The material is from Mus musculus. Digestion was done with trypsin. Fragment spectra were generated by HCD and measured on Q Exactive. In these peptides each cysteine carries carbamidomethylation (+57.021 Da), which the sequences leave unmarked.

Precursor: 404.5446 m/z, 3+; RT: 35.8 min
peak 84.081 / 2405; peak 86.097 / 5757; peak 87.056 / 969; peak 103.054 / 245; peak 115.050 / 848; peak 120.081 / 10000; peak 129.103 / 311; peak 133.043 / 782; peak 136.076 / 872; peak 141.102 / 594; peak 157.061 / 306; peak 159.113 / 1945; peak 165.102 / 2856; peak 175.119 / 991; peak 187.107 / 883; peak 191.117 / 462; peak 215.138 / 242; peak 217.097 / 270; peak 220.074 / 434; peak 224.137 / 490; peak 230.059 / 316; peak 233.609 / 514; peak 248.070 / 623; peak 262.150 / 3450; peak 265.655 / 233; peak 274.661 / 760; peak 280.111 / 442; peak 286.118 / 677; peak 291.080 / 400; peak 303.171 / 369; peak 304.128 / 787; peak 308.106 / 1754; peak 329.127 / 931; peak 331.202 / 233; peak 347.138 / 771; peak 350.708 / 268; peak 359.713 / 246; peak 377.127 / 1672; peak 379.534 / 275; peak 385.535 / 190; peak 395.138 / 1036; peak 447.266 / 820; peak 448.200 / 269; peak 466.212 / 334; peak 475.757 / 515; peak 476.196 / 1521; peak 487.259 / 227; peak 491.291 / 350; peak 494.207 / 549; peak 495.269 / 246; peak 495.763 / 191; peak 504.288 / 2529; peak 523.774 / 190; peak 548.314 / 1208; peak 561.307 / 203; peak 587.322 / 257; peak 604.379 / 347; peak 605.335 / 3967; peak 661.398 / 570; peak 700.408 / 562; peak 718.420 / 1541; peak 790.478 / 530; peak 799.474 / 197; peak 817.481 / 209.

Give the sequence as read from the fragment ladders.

A precursor at m/z 404.5446 with charge 3+ means a neutral mass of 1210.612 Da.

Take water plus a proton (19.018) as the start and read the y series from the C-terminus:
y1 175.119: +156.101 = R
y2 262.150: +87.031 = S
y? 504.288: +242.138 = tentatively E + L/I, or K + N, order unknown
y? 605.335: +101.047 = T
y? 718.420: +113.085 = L/I
y? 817.481: +99.061 = V
What is left from the last y ion to MH+: 394.14 = a gap, not read here

Reading from the N-terminal end, the b series starts at a proton (1.007):
b2 308.106: +307.099 = tentatively C(+57.02) + F, order unknown
b3 395.138: +87.032 = S
b4 494.207: +99.069 = V

Reading, N- to C-terminus: <gap 307.099>SVLT<gap 242.138>SR (unresolved stretches are given as masses). Leu and Ile weigh the same, so both are written L.

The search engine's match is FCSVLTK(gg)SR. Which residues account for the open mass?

The gap of 307.099 is FC(cam), calculated 307.099.
The gap of 242.138 is K(gg), calculated 242.138.
The peptide's calculated mass is 1210.613 Da.

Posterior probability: 99%
Marked peaks: [(86.097, "immonium L/I"), (120.081, "immonium F"), (133.043, "immonium C(cam)"), (159.113, "int(SV-CO)"), (175.119, "y1"), (187.107, "int(SV)"), (215.138, "int(LT)"), (220.074, "int(CS-CO)"), (230.059, "int(CS-H2O)"), (248.070, "int(CS)"), (262.150, "y2"), (280.111, "a2"), (303.171, "y4++"), (308.106, "b2"), (329.127, "int(CSV-H2O)"), (347.138, "int(CSV)"), (350.708, "y5-H2O++"), (359.713, "y5++"), (377.127, "b3-H2O"), (395.138, "b3"), (466.212, "a4"), (476.196, "b4-H2O"), (487.259, "y3-NH3"), (494.207, "b4"), (504.288, "y3"), (523.774, "y8-H2O++"), (587.322, "y4-H2O"), (605.335, "y4"), (700.408, "y5-H2O"), (718.420, "y5"), (799.474, "y6-H2O"), (817.481, "y6")]